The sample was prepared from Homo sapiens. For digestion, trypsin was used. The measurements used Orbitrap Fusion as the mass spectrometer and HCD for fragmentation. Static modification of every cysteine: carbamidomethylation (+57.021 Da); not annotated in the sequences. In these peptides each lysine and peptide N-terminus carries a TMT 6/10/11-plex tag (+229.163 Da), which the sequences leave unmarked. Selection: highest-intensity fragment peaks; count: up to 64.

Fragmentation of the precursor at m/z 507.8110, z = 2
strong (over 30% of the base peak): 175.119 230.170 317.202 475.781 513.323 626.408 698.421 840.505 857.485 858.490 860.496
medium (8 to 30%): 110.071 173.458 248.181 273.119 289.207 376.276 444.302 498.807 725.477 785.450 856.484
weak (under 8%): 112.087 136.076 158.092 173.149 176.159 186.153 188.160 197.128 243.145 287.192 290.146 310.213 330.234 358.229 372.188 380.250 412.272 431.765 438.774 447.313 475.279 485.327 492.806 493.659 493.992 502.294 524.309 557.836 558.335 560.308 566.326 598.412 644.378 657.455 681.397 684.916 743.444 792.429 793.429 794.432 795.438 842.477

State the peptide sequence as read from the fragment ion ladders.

Precursor m/z 507.8110 at 2+ works out to 1013.607 Da neutral mass.

The y series goes from the C-terminus, and its starting value is water plus a proton (19.018):
y1 175.119: +156.101 = R
y2 290.146: +115.027 = D
y4 502.294: +212.148 = possibly L/I + V
y6 698.421: +196.127 = possibly P + V
From: last y ion; to: whole peptide (MH+); difference: 316.19 = S with the terminal +229.16

b series from the N-terminal end, starting value H+ (1.007):
b1 317.202: +316.195 = S with the terminal +229.16
b3 513.323: +196.121 = possibly P + V
b4 626.408: +113.085 = L/I
b5 725.477: +99.069 = V
b6 840.505: +115.028 = D
From the end of the b ladder to the whole peptide (MH+, less water): 156.10 = R

That gives S<196.121>LVDR; these steps do not settle the rest. I and L are not distinguished.

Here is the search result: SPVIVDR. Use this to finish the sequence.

PV accounts for the 196.121 gap (calc. 196.121).
Its calculated mass is 1013.607 Da, and the precursor gives 1013.607.

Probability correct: 0.95
Fragment annotation: {"y1": 175.119, "b6": 840.505, "cleaved tag": 230.170, "y6": 698.421, "b4": 626.408, "b1": 317.202, "b3": 513.323, "b5": 725.477, "y2-NH3": 273.119, "a1": 289.207, "prec-H2O++": 498.807, "a4": 598.412, "y1-NH3": 158.092, "y3-NH3": 372.188, "immonium R-NH3": 112.087, "internal-PV": 197.128, "y4": 502.294, "a3": 485.327, "internal-PVI": 310.213, "y6-NH3": 681.397, "y2": 290.146, "internal-PVIVD": 524.309}